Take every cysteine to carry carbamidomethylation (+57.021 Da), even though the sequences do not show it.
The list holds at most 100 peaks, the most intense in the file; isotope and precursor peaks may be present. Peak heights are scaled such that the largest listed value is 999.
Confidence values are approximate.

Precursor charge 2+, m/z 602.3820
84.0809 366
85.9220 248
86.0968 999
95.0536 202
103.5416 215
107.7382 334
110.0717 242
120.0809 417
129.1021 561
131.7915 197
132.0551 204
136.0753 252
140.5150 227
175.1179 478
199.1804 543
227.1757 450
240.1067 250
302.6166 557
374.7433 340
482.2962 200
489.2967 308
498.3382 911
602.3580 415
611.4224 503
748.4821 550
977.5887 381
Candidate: ILTQHIPILR [secure, 99%]
Chemical formula: C56H98N16O13
Calculated monoisotopic mass: 1202.7499 Da
Matched intensity: 55%
Backbone bonds with an ion: 5 of 9
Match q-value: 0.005
From protein: Glutathione S-transferase (ASPBRDRAFT_126401, A0A1L9UJC9)
Organism: Aspergillus brasiliensis
Residues whose order the peaks leave open: T3-Q4, P7-L9
Marked peaks: 86.0968 immonium L/I, 110.0717 immonium H, 175.1179 y1, 199.1804 a2, 227.1757 b2, 374.7433 y6++, 489.2967 y8++, 498.3382 y4, 611.4224 y5, 748.4821 y6, 977.5887 y8

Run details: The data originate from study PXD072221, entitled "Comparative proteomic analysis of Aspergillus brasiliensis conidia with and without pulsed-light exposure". Organism: Aspergillus brasiliensis CBS 101740. The sample: strain: CBS 101740; material: conidia; treatment: pulsed light; dose: 1.24 J/cm2. Digestion: trypsin. The instrument used was Q Exactive HF.